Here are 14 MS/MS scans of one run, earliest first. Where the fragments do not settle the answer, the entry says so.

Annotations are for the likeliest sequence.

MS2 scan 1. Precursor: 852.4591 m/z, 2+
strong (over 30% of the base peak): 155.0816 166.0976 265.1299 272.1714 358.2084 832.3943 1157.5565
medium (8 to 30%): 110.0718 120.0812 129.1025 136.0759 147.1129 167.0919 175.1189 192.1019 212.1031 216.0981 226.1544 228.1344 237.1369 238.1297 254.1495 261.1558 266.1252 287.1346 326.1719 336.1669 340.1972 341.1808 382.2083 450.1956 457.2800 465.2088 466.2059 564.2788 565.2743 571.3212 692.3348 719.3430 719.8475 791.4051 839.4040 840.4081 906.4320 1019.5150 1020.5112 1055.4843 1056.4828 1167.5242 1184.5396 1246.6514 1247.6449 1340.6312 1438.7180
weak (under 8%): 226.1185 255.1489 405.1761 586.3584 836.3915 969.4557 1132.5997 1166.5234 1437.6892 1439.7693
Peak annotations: {"110.0718": "imm H", "129.1025": "y1-H2O+", "147.1129": "y1+", "167.0919": "a1+", "238.1297": "a2+", "261.1558": "y2+", "266.1252": "b2+", "340.1972": "y3-H2O+", "341.1808": "y3-NH3+", "358.2084": "y3+", "457.2800": "y4+", "466.2059": "b4+", "565.2743": "b5+", "571.3212": "y5+", "1020.5112": "b9+", "1247.6449": "b11+"}
Shortlist:
1. [Carbamidomethyl]-HAAEVQVDLINVPNK (prob. 0.45)
2. H[Carbamidomethyl]AAEVQVDLINVPNK (prob. 0.25)

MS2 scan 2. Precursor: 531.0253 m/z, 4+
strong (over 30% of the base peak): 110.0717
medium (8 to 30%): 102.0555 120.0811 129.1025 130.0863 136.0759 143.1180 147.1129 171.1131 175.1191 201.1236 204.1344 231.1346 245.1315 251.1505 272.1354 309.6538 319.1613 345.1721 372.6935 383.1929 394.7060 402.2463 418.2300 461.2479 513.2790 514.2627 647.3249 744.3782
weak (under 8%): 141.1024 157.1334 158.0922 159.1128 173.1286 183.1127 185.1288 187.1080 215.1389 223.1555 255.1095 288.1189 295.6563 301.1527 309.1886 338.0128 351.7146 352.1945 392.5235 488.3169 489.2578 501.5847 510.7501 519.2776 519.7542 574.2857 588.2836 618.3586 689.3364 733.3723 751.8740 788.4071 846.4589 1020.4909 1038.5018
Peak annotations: {"102.0555": "imm E", "110.0717": "imm H", "129.1025": "y1-H2O+", "130.0863": "y1-NH3+", "136.0759": "imm Y", "143.1180": "int AV-CO", "147.1129": "y1+", "171.1131": "int AV", "173.1286": "int VT-CO", "183.1127": "int VT-H2O", "187.1080": "y2-NH3+", "201.1236": "int VT", "204.1344": "y2+", "215.1389": "int LT", "223.1555": "a2+", "245.1315": "b4++", "251.1505": "b2+", "301.1527": "y3-H2O+", "309.6538": "b5++", "319.1613": "y3+", "345.1721": "b6++", "352.1945": "b3+", "392.5235": "b10+++", "394.7060": "b7++", "418.2300": "y4+", "489.2578": "b4+", "501.5847": "b13+++", "510.7501": "b9-H2O++", "519.2776": "y5+", "519.7542": "b9++", "588.2836": "b10++", "689.3364": "b6+", "733.3723": "y7+", "751.8740": "b13++", "788.4071": "b7+", "846.4589": "y8+", "1020.4909": "b9-H2O+", "1038.5018": "b9+"}
Shortlist:
1. HLTHEAVYSHVLDVTVDGK isolated at M+1 (prob. 0.99)
Modifications: none | Chemical formula: C94H146N26O30 | Matched intensity: 67%

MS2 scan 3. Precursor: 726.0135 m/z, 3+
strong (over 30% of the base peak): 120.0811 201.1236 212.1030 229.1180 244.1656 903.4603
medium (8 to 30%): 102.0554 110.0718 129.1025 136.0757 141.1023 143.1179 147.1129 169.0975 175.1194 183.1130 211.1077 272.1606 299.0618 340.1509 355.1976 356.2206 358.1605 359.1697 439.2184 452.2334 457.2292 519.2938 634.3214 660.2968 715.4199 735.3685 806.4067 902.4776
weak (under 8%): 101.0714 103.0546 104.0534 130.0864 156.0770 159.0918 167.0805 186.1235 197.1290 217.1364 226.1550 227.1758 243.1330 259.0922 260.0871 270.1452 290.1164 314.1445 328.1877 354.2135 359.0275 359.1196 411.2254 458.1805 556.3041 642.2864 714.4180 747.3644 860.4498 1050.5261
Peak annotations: {"101.0714": "imm Q", "102.0554": "a1+", "120.0811": "imm F", "129.1025": "y1-H2O+", "130.0864": "y1-NH3+", "141.1023": "int PA-CO", "147.1129": "y1+", "169.0975": "int PA", "201.1236": "a2+", "211.1077": "b2-H2O+", "212.1030": "int PN", "226.1550": "y2-H2O+", "229.1180": "b2+", "244.1656": "y2+", "270.1452": "int PAT", "328.1877": "int VEV", "340.1509": "b3-H2O+", "354.2135": "y3-H2O+", "355.1976": "y3-NH3+", "358.1605": "b3+", "359.1196": "int END", "359.1697": "int PNF", "439.2184": "b4-H2O+", "452.2334": "y8++", "457.2292": "b4+", "519.2938": "y4+", "556.3041": "b5+", "634.3214": "y5+", "660.2968": "int PATN[Deamidated]FQ", "735.3685": "y6+", "806.4067": "y7+", "903.4603": "y8+", "1050.5261": "y9+"}
Shortlist:
1. EVEVVENDPNFPATN[Deamidated]FQPK isolated at M+1 (prob. 0.90)
Modifications: deamidation on N15 | Chemical formula: C97H143N23O34 | Matched intensity: 69%

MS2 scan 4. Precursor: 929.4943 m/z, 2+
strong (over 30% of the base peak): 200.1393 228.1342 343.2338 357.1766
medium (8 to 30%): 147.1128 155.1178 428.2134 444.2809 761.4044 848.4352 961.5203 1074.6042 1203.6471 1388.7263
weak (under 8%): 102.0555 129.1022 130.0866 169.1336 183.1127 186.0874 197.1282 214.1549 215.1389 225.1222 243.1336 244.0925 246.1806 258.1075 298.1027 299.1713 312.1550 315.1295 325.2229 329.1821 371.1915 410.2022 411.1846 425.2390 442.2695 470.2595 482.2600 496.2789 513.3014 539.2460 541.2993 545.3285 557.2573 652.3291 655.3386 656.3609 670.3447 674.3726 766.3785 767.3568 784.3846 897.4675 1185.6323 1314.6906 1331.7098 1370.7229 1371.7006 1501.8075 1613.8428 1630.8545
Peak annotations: {"102.0555": "imm E", "129.1022": "y1-H2O+", "130.0866": "y1-NH3+", "147.1128": "y1+", "169.1336": "int PV-CO", "186.0874": "int GQ", "197.1282": "int PV", "200.1393": "a2+", "215.1389": "int IE-CO", "225.1222": "int IE-H2O", "228.1342": "b2+", "243.1336": "int IE", "246.1806": "y2+", "258.1075": "int QE", "299.1713": "int IGQ", "315.1295": "int GQE", "325.2229": "y3-H2O+", "329.1821": "a3+", "343.2338": "y3+", "357.1766": "b3+", "371.1915": "int QEI", "428.2134": "int EIGQ", "442.2695": "a4+", "444.2809": "y4+", "470.2595": "b4+", "545.3285": "y5+", "655.3386": "b6+", "656.3609": "y6-H2O+", "674.3726": "y6+", "761.4044": "y7+", "766.3785": "b7-H2O+", "767.3568": "b7-NH3+", "784.3846": "b7+", "848.4352": "y8+", "897.4675": "b8+", "961.5203": "y9+", "1074.6042": "y10+", "1185.6323": "y11-H2O+", "1203.6471": "y11+", "1331.7098": "y12+", "1370.7229": "y13-H2O+", "1371.7006": "y13-NH3+", "1388.7263": "y13+", "1501.8075": "y14+", "1630.8545": "y15+"}
Shortlist:
1. [Carbamidomethyl]-GIEIGQEILSSETTPVK (prob. 0.65)

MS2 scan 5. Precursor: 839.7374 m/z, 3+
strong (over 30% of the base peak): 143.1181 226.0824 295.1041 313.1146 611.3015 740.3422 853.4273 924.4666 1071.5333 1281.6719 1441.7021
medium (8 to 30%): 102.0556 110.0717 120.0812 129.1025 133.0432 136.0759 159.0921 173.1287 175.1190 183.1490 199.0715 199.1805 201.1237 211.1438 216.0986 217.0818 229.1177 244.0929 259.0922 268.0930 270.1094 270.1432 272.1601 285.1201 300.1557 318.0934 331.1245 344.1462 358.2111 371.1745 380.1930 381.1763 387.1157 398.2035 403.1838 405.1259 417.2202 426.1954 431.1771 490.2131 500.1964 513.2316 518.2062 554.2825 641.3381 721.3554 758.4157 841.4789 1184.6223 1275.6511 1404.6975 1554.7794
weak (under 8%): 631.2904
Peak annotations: {"102.0556": "a1+", "110.0717": "imm H", "120.0812": "imm F", "133.0432": "imm C(cam)", "173.1287": "int SL-CO", "175.1190": "y1+", "183.1490": "int PL-CO", "201.1237": "int SL", "211.1438": "int PL", "216.0986": "a2+", "226.0824": "b2-H2O+", "229.1177": "int DL", "244.0929": "b2+", "300.1557": "int IEG", "313.1146": "b3-H2O+", "318.0934": "int SDD", "331.1245": "b3+", "344.1462": "int DDL", "358.2111": "int PLF", "371.1745": "int IC[Carbamidomethyl]P", "403.1838": "int LSSD", "405.1259": "int SSDD", "417.2202": "y3+", "426.1954": "b4-H2O+", "431.1771": "int SDDL", "513.2316": "b5-H2O+", "554.2825": "y4+", "611.3015": "y5+", "641.3381": "y11++", "721.3554": "y12++", "740.3422": "y6+", "853.4273": "y7+", "924.4666": "y8+", "1071.5333": "y9+", "1184.6223": "y10+", "1281.6719": "y11+", "1441.7021": "y12+", "1554.7794": "y13+"}
Shortlist:
1. ENSLSSDDLIC[Carbamidomethyl]PLFAIEGHNQR isolated at M+2 (prob. 0.99)
Modifications: carbamidomethylation on C11 | Chemical formula: C106H167N31O38S | Matched intensity: 71%

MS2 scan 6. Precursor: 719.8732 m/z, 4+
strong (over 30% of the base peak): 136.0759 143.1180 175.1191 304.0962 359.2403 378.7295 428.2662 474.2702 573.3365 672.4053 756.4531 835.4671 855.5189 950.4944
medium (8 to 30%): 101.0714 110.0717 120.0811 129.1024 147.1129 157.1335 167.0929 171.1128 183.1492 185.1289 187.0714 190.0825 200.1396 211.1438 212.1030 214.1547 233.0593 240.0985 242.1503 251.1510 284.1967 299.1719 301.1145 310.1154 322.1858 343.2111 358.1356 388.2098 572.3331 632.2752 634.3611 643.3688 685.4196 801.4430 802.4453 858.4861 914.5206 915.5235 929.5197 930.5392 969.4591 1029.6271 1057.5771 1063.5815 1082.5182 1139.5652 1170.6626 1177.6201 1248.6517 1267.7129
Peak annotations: {"101.0714": "imm Q", "110.0717": "imm H", "136.0759": "imm Y", "143.1180": "int AV-CO", "157.1335": "int LA-CO", "171.1128": "int AV", "175.1191": "y1+", "185.1289": "int LA", "187.0714": "int AD", "242.1503": "int AVA", "251.1510": "b2+", "284.1967": "int LAV", "299.1719": "int ANI", "322.1858": "int HLA", "343.2111": "b6++", "359.2403": "y3+", "378.7295": "b7++", "388.2098": "b3+", "428.2662": "b8++", "474.2702": "y4+", "572.3331": "b5+", "573.3365": "y5+", "672.4053": "y6+", "685.4196": "b6+", "756.4531": "b7+", "835.4671": "y7+", "855.5189": "b8+", "950.4944": "y8+", "1063.5815": "y9+", "1177.6201": "y10+", "1248.6517": "y11+"}
Shortlist:
1. LHHLALAVADGETGNQANIDYVVDAIR isolated at M+1 (prob. 0.98)
Modifications: none | Chemical formula: C125H199N37O41 | Matched intensity: 62%

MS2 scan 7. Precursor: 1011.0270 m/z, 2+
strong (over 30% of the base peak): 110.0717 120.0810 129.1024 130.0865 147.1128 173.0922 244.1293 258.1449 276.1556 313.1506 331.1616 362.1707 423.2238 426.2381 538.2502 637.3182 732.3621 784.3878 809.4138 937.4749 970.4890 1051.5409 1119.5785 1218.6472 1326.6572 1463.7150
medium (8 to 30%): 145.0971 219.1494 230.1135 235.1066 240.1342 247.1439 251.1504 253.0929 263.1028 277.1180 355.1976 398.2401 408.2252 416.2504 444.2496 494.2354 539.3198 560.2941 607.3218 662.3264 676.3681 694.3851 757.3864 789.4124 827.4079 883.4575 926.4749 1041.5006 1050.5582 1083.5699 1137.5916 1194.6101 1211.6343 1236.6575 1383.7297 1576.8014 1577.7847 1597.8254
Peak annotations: {"110.0717": "imm H", "120.0810": "imm F", "129.1024": "y1-H2O+", "130.0865": "y1-NH3+", "145.0971": "a2+", "147.1128": "y1+", "173.0922": "b2+", "219.1494": "int VF-CO", "230.1135": "int AAS", "235.1066": "int DF-CO", "244.1293": "b3+", "247.1439": "int VF", "251.1504": "int LH", "253.0929": "int HD", "258.1449": "y2-H2O+", "263.1028": "int DF", "276.1556": "y2+", "277.1180": "int FE", "313.1506": "b4-H2O+", "331.1616": "b4+", "362.1707": "int FVD", "416.2504": "a5+", "423.2238": "y3+", "426.2381": "b5-H2O+", "444.2496": "b5+", "494.2354": "int LHDQ", "538.2502": "y4+", "539.3198": "b6-H2O+", "560.2941": "b11-H2O++", "637.3182": "y5+", "694.3851": "b7+", "732.3621": "y12++", "784.3878": "y6+", "809.4138": "b8+", "883.4575": "y7+", "937.4749": "b9+", "970.4890": "y8+", "1050.5582": "b10+", "1083.5699": "y9+", "1119.5785": "b11-H2O+", "1137.5916": "b11+", "1194.6101": "y10-NH3+", "1211.6343": "y10+", "1218.6472": "b12-H2O+", "1236.6575": "b12+", "1326.6572": "y11+", "1383.7297": "b13+", "1463.7150": "y12+", "1576.8014": "y13+", "1597.8254": "b15+"}
Shortlist:
1. TAASILHDQLSVFVDFEK isolated at M+1 (prob. 0.99)
Modifications: none | Chemical formula: C92H142N22O29 | Matched intensity: 88%

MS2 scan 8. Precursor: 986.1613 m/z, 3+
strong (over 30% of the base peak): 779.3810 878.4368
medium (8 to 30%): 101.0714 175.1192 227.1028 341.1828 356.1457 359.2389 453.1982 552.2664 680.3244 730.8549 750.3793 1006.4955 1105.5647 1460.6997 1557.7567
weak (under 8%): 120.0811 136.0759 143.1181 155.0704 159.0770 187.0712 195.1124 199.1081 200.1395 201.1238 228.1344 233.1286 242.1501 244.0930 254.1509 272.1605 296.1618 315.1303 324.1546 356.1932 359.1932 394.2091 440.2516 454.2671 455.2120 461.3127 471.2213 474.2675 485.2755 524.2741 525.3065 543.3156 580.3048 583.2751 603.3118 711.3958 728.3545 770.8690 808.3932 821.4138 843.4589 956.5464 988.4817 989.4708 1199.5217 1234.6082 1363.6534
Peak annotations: {"101.0714": "imm Q", "120.0811": "imm F", "159.0770": "b2+", "175.1192": "y1+", "187.0712": "int DA", "195.1124": "int PP", "199.1081": "int PE-CO", "200.1395": "int NL-CO", "201.1238": "int IS", "227.1028": "int PE", "228.1344": "int NL", "242.1501": "int LQ", "244.0930": "int QD", "254.1509": "b3-H2O+", "272.1605": "b3+", "315.1303": "int QDA", "324.1546": "int PPE", "341.1828": "b4-H2O+", "356.1457": "int PEE", "356.1932": "int NLQ", "359.1932": "b4+", "359.2389": "y3+", "394.2091": "int AQPP", "453.1982": "int PPEE", "454.2671": "b5-H2O+", "455.2120": "int PEEV", "471.2213": "int NLQD", "474.2675": "y4+", "525.3065": "b6-H2O+", "543.3156": "b6+", "552.2664": "int PPEEV", "583.2751": "int PEEVQ", "603.3118": "y5+", "680.3244": "int PPEEVQ", "730.8549": "y13++", "750.3793": "y6+", "770.8690": "y14-NH3++", "779.3810": "y14++", "821.4138": "y7+", "843.4589": "b9+", "878.4368": "y8+", "956.5464": "b10+", "988.4817": "y9-H2O+", "989.4708": "y9-NH3+", "1006.4955": "y9+", "1105.5647": "y10+", "1234.6082": "y11+", "1363.6534": "y12+", "1460.6997": "y13+", "1557.7567": "y14+"}
Shortlist:
1. TGISIASVNLQDAQPPEEVQGAFEDAIR isolated at M+1 (prob. 0.98)
Modifications: none | Chemical formula: C127H203N35O46 | Matched intensity: 89%

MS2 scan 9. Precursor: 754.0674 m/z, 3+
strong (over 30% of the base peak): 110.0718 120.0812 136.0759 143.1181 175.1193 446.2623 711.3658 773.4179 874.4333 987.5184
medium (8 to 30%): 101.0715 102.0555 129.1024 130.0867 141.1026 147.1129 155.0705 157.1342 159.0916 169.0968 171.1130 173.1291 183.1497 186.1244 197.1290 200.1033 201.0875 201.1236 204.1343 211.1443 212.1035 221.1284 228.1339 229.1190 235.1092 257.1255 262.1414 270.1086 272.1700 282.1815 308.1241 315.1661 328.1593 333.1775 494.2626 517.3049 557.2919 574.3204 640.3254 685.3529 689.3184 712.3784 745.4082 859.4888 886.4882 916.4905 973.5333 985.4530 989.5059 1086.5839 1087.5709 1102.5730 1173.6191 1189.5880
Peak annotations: none
Shortlist: unidentified

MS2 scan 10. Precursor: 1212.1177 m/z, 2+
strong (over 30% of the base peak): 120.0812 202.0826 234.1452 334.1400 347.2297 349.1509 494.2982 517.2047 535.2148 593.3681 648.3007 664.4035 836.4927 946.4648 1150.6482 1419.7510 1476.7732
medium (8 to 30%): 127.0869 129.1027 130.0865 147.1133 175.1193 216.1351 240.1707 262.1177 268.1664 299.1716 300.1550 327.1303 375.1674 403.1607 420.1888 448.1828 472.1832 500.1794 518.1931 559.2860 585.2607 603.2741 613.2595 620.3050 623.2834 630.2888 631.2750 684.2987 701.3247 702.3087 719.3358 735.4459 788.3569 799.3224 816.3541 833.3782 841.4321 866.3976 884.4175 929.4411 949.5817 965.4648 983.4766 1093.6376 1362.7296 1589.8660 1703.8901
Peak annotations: {"120.0812": "imm F", "129.1027": "y1-H2O+", "130.0865": "y1-NH3+", "147.1133": "y1+", "202.0826": "b2+", "216.1351": "y2-H2O+", "234.1452": "y2+", "262.1177": "int NF", "299.1716": "int LAN", "300.1550": "int ADL", "327.1303": "int GGPD", "334.1400": "int FAD", "347.2297": "y3+", "349.1509": "b3+", "403.1607": "b4-NH3+", "420.1888": "b4+", "448.1828": "int NFAD", "494.2982": "y4+", "517.2047": "b5-H2O+", "518.1931": "b5-NH3+", "535.2148": "b5+", "593.3681": "y5+", "620.3050": "a6+", "630.2888": "b6-H2O+", "631.2750": "b6-NH3+", "648.3007": "b6+", "664.4035": "y6+", "701.3247": "b7-H2O+", "702.3087": "b7-NH3+", "719.3358": "b7+", "735.4459": "y7+", "816.3541": "b8-NH3+", "833.3782": "b8+", "836.4927": "y8+", "929.4411": "b9-NH3+", "946.4648": "b9+", "949.5817": "y9+", "1093.6376": "y11+", "1150.6482": "y12+", "1362.7296": "y14+", "1419.7510": "y15+", "1476.7732": "y16+", "1589.8660": "y17+", "1703.8901": "y18+"}
Shortlist:
1. SNFADLANIGGPDGGSITAAVFLSK isolated at M+1 (prob. 0.99)
Modifications: none | Chemical formula: C107H168N28O36 | Matched intensity: 81%

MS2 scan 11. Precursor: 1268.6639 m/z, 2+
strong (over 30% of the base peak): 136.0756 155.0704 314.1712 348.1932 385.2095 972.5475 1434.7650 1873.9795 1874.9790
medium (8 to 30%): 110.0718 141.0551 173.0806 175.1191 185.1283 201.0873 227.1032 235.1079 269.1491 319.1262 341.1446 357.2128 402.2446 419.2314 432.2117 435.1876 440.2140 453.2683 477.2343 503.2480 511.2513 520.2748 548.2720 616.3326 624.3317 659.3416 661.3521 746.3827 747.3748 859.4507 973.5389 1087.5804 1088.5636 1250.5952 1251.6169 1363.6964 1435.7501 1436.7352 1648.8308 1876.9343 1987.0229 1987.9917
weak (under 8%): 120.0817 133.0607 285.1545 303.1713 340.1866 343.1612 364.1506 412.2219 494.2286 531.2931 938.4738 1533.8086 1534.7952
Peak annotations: {"136.0756": "imm Y", "175.1191": "y1+", "185.1283": "int LA", "201.0873": "b2+", "227.1032": "int PE", "235.1079": "int AY", "285.1545": "int NVA", "314.1712": "b3+", "340.1866": "int LPE", "341.1446": "int PEN", "343.1612": "int ENV", "348.1932": "int LAY", "357.2128": "a4+", "385.2095": "b4+", "402.2446": "y3+", "440.2140": "int PENV", "477.2343": "int ELAY", "503.2480": "int YLPE", "511.2513": "int PENVA", "520.2748": "a5+", "531.2931": "y4+", "548.2720": "b5+", "624.3317": "int PENVAL", "659.3416": "y6+", "661.3521": "b6+", "746.3827": "y7+", "859.4507": "y8+", "972.5475": "y9+", "1087.5804": "y10+", "1363.6964": "y12+", "1434.7650": "y13+", "1533.8086": "y14+", "1873.9795": "y17+", "1874.9790": "y17+ isotope", "1987.0229": "y18+"}
Shortlist:
1. AELAYLPENVALYDLLSGAENLR isolated at M+2 (prob. 0.99)
Modifications: none | Chemical formula: C114H180N28O37 | Matched intensity: 70%

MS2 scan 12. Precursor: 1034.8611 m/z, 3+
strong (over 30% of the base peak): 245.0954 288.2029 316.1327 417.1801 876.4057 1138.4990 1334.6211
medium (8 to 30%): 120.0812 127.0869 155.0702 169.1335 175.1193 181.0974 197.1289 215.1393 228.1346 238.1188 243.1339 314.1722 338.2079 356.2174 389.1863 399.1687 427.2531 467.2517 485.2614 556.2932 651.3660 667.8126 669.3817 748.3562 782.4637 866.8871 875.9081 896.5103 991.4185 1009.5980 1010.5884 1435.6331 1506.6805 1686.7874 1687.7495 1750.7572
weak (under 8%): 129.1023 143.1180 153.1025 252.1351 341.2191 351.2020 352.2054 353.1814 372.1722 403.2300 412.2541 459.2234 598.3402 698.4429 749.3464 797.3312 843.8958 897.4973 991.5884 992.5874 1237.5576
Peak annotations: {"120.0812": "imm F", "169.1335": "int VP-CO", "175.1193": "y1+", "197.1289": "int VP", "215.1393": "a2+", "228.1346": "int LN", "243.1339": "b2+", "245.0954": "int PM[Oxidation]", "288.2029": "y2+", "314.1722": "int ELA", "316.1327": "int PM[Oxidation]A", "338.2079": "b3-H2O+", "341.2191": "int LNL", "356.2174": "b3+", "403.2300": "y3+", "412.2541": "int LALN", "417.1801": "int PM[Oxidation]AT", "427.2531": "int LELA", "459.2234": "int PVFD", "467.2517": "b4-H2O+", "485.2614": "b4+", "598.3402": "b5+", "651.3660": "b6-H2O+", "667.8126": "y12++", "669.3817": "b6+", "748.3562": "y6+", "782.4637": "b7+", "843.8958": "y16-CH4SO++", "866.8871": "y16-H2O++", "875.9081": "y16++", "876.4057": "y8+", "896.5103": "b8+", "991.4185": "y9+", "991.5884": "b9-H2O+", "992.5874": "b9-H2O+ isotope", "1009.5980": "b9+", "1138.4990": "y10+", "1237.5576": "y11+", "1334.6211": "y12+", "1686.7874": "y16-CH4SO+"}
Shortlist:
1. EILELALNLVSGVPM[Oxidation]ATPVFDGASEEDIR isolated at M+1 (prob. 0.99)
Modifications: oxidation on M15 | Chemical formula: C136H221N33O47S | Matched intensity: 78%

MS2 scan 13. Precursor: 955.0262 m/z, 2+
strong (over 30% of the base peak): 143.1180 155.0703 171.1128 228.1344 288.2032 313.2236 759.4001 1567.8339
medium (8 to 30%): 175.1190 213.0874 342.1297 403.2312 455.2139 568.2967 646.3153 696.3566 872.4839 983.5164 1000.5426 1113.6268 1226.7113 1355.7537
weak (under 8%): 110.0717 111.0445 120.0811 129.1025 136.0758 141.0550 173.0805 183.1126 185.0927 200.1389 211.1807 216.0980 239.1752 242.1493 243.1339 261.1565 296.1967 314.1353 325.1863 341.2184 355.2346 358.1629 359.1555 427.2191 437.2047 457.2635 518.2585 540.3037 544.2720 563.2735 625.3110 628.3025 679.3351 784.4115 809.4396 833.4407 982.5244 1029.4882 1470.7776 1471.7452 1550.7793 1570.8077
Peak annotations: {"143.1180": "a2+", "171.1128": "b2+", "175.1190": "y1+", "185.0927": "int PD-CO", "200.1389": "a3+", "213.0874": "int PD", "228.1344": "b3+", "242.1493": "int LQ", "243.1339": "int EL", "288.2032": "y2+", "313.2236": "a4+", "341.2184": "b4+", "342.1297": "int PDE", "355.2346": "int LLQ", "358.1629": "int DEL", "403.2312": "y3+", "455.2139": "int LPDE", "518.2585": "y4+", "568.2967": "int PDELL", "628.3025": "y5-H2O+", "646.3153": "y5+", "696.3566": "int PDELLQ", "759.4001": "y6+", "872.4839": "y7+", "982.5244": "y8-H2O+", "983.5164": "y8-NH3+", "1000.5426": "y8+", "1113.6268": "y9+", "1226.7113": "y10+", "1355.7537": "y11+", "1470.7776": "y12+", "1567.8339": "y13+"}
Shortlist:
1. AVGLPDELLQILQDDLR isolated at M+1 (prob. 0.99)
Modifications: none | Chemical formula: C84H142N22O28 | Matched intensity: 82%

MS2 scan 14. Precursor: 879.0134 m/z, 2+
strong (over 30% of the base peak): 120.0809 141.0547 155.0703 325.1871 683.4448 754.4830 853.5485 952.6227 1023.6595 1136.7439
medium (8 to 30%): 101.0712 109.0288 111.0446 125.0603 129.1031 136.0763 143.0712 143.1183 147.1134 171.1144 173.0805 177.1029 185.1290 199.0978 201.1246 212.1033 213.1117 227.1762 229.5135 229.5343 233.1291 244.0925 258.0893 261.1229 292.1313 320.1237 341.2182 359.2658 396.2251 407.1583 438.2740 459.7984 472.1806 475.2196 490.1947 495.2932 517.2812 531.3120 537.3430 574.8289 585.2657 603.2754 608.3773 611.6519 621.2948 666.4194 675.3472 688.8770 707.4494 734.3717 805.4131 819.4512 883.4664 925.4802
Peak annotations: {"120.0809": "imm F", "129.1031": "y1-H2O+", "143.1183": "int AV-CO", "147.1134": "y1+", "171.1144": "int AV", "185.1290": "int LA", "212.1033": "int PN", "227.1762": "int LL", "292.1313": "a3+", "320.1237": "b3+", "325.1871": "int PNL", "341.2182": "int NLL", "359.2658": "y3+", "396.2251": "int APNL", "407.1583": "b4+", "438.2740": "int PNLL", "490.1947": "b5-H2O+", "537.3430": "int PNLLV", "603.2754": "b6-H2O+", "621.2948": "b6+", "666.4194": "y6-NH3+", "683.4448": "y6+", "734.3717": "b7+", "754.4830": "y7+", "805.4131": "b8+", "853.5485": "y8+", "952.6227": "y9+", "1023.6595": "y10+", "1136.7439": "y11+"}
Shortlist:
1. DGFSTLLAVVAPNLLVK (prob. 0.99)
Modifications: none | Chemical formula: C82H137N19O23 | Precursor error: -0.7 ppm | Matched intensity: 55%

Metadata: Species sampled: Methylomonas sp. The sample: strain: DH-1; material: cells; medium: nitrate mineral salts medium with 20% methane. The digesting enzyme was trypsin. The mass spectrometer used was Q Exactive Plus, with HCD as the fragmentation method.